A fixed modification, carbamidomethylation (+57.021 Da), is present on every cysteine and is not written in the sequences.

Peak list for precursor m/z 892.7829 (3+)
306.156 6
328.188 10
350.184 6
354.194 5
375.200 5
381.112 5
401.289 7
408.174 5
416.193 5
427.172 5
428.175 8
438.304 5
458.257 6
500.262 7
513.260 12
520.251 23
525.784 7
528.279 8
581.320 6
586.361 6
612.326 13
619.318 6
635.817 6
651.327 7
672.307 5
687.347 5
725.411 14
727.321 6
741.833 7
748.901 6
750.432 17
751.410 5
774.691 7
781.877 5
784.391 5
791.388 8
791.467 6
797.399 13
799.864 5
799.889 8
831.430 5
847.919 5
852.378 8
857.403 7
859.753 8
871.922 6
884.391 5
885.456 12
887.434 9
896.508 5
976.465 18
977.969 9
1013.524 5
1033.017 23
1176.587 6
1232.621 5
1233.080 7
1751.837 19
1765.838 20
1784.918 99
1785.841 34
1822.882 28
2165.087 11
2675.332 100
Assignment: VLDGQVLEAGDELTEGSVNPHDILR [probable, 90%]
Formula: C114H186N32O42; Error: -5.0 ppm; Share of listed intensity explained: 25%; Cleavages seen: 12 of 24; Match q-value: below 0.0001; Measured neutral mass: 2675.327 Da; Order not fixed by the main ion series: G4-Q5, D11-G16, S17-N19, P20-D22, I23-R25
Ion assignments:
306.156 6 unknown
328.188 10 b3+
350.184 6 unknown
354.194 5 unknown
375.200 5 unknown
381.112 5 unknown
401.289 7 y3+
408.174 5 unknown
416.193 5 unknown
427.172 5 unknown
428.175 8 unknown
438.304 5 unknown
458.257 6 unknown
500.262 7 unknown
513.260 12 b5+
520.251 23 unknown
525.784 7 y9++
528.279 8 unknown
581.320 6 unknown
586.361 6 unknown
612.326 13 b6+
619.318 6 unknown
635.817 6 unknown
651.327 7 unknown
672.307 5 unknown
687.347 5 unknown
725.411 14 b7+
727.321 6 unknown
741.833 7 unknown
748.901 6 unknown
750.432 17 y6+
751.410 5 unknown
774.691 7 unknown
781.877 5 y14-NH3++
784.391 5 unknown
791.388 8 unknown
791.467 6 unknown
797.399 13 unknown
799.864 5 unknown
799.889 8 unknown
831.430 5 unknown
847.919 5 y15++
852.378 8 unknown
857.403 7 unknown
859.753 8 y24+++
871.922 6 unknown
884.391 5 unknown
885.456 12 unknown
887.434 9 unknown
896.508 5 unknown
976.465 18 y18++
977.969 9 unknown
1013.524 5 unknown
1033.017 23 y19++
1176.587 6 unknown
1232.621 5 y23++
1233.080 7 unknown
1751.837 19 y16+
1765.838 20 unknown
1784.918 99 unknown
1785.841 34 unknown
1822.882 28 y17+
2165.087 11 unknown
2675.332 100 unknown

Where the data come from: Proteins were cut into peptides with trypsin.